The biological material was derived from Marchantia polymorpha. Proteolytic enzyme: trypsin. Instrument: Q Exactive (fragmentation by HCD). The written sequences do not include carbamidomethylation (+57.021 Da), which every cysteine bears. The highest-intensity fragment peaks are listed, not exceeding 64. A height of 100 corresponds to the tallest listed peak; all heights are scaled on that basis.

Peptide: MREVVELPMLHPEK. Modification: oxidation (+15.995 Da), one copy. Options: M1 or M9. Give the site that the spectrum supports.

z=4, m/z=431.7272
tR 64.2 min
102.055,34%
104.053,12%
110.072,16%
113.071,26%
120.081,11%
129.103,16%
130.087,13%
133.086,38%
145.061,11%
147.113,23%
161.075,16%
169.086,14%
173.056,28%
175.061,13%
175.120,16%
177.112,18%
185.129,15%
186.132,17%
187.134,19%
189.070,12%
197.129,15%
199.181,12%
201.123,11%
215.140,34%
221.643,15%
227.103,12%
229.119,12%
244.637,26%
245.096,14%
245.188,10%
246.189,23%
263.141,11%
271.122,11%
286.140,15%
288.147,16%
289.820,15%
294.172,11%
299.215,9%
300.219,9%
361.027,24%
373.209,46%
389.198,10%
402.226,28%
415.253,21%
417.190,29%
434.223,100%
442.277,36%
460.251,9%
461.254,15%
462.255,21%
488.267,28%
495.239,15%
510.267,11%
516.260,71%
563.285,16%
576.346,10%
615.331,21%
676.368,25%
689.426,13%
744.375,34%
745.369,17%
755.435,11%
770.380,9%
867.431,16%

Localization to M9 is in line with y7++ at 434.223, b4 at 516.260 and b6 at 744.375; localization to M1 is not. Localized to M9: MREVVELPM(ox)LHPEK.

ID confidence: 0.99
Ions assigned: Imm-E at 102.055 | Imm-M at 104.053 | Imm-H at 110.072 | y1-H2O at 129.103 | y1-NH3 at 130.087 | y1 at 147.113 | b2-NH3 at 271.122 | b2 at 288.147 | y7+++ at 289.820 | y3 at 373.209 | a3 at 389.198 | y7-CH4SO++ at 402.226 | b3 at 417.190 | y7++ at 434.223 | a4 at 488.267 | int PM(ox)LH at 495.239 | y4 at 510.267 | b4 at 516.260 | b5 at 615.331 | b6 at 744.375 | y6 at 770.380 | y7 at 867.431